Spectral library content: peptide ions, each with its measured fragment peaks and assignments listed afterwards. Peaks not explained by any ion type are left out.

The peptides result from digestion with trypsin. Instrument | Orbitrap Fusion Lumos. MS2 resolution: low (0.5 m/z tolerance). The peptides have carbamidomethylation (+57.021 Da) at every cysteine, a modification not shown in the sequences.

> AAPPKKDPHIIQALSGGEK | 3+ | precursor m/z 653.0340
<pre>
477.38=5% <y5>
528.51=4% <b10 2+>
577.03=17% <y11 2+>
584.95=4% <b11 2+>
590.36=6% <y6>
593.46=3% <b6>
606.01=56% <y17 3+>
625.59=100% <y12 2+>
661.42=11% <y7>
690.47=6% <b7-H2O>
708.44=37% <b7>
772.48=6% <y8-NH3>
789.47=15% <y8>
859.71=27% <y16 2+>
902.52=36% <y9>
908.35=19% <y17 2+>
942.62=3% <b9>
1015.65=27% <y10>
1249.76=6% <y12>
</pre>
Estimated probability: 99%

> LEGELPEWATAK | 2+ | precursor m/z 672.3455
<pre>
215.23=16% <a2>
243.21=17% <b2>
300.23=9% <b3>
372.24=4% <y4-H2O>
390.30=3% <y4>
411.27=6% <b4-H2O>
429.31=15% <b4>
514.36=10% <a5>
542.41=8% <b5>
576.44=6% <y5>
664.16=10% <p-NH3 2+>
705.41=4% <y6>
802.49=100% <y7>
915.56=31% <y8>
954.51=6% <b8>
1044.61=8% <y9>
1083.64=4% <y10-H2O>
1101.60=98% <y10>
1212.71=4% <y11-H2O>
1230.65=13% <y11>
</pre>
Estimated probability: 99%

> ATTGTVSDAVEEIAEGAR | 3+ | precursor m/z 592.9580
<pre>
303.18=20% <y3>
432.23=35% <y4 or b5>
503.31=100% <y5>
513.33=14% <b6-H2O>
531.40=19% <b6>
616.41=48% <y6>
733.38=27% <b8>
745.39=55% <y7>
786.41=30% <b9-H2O>
804.50=13% <b9>
856.47=23% <y8-H2O>
874.49=71% <y8>
885.48=23% <b10-H2O>
903.53=13% <b10>
973.53=21% <y9>
1032.53=13% <b11>
1161.66=19% <b12>
1246.66=16% <y12>
</pre>
Estimated probability: 99%

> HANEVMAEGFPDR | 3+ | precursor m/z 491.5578
<pre>
175.23=24% <y1>
370.18=19% <y3-NH3>
377.19=13% <b7 2+>
387.24=46% <y3>
452.23=58% <b4>
470.20=16% <b9 2+>
523.32=22% <a5>
533.27=40% <b5-H2O>
534.34=20% <y4>
551.33=82% <b5>
591.31=100% <y5>
682.31=60% <b6>
720.35=51% <y6>
753.36=35% <b7>
791.43=67% <y7>
922.50=24% <y8>
939.47=21% <b9>
</pre>
Estimated probability: 99%

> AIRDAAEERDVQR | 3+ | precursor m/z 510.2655
<pre>
175.14=7% <y1>
337.36=8% <y5 2+>
401.98=100% <y6 2+>
449.05=8% <y11 3+>
456.25=13% <b4>
457.15=5% <b4 isotope>
517.33=10% <y4>
527.45=10% <b5>
528.43=4% <b5 isotope>
537.30=23% <y9 2+>
564.31=26% <b10 2+>
595.08=21% <y10 2+>
598.36=9% <b6>
656.48=9% <y5-NH3>
678.04=37% <b12 2+>
727.43=60% <b7>
785.43=5% <y6-NH3>
856.55=6% <b8>
</pre>
Estimated probability: 99%

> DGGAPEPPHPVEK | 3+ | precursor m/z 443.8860
<pre>
173.11=9% <b2>
230.14=32% <b3>
258.17=2% <y2-H2O>
273.17=3% <a4>
276.30=3% <y2>
301.21=7% <b4>
305.40=5% <y5 2+>
344.11=12% <y9 3+>
353.91=6% <y6 2+>
375.34=2% <y3>
402.43=58% <y7 2+>
457.92=8% <y8-H2O 2+>
472.31=16% <y4>
473.44=1% <y4 isotope>
515.49=12% <y9 2+>
591.41=5% <y5-H2O>
609.34=9% <y5>
706.42=16% <y6>
785.45=5% <y7-H2O>
803.46=100% <y7>
914.52=4% <y8-H2O>
932.53=6% <y8>
1029.57=3% <y9>
</pre>
Estimated probability: 99%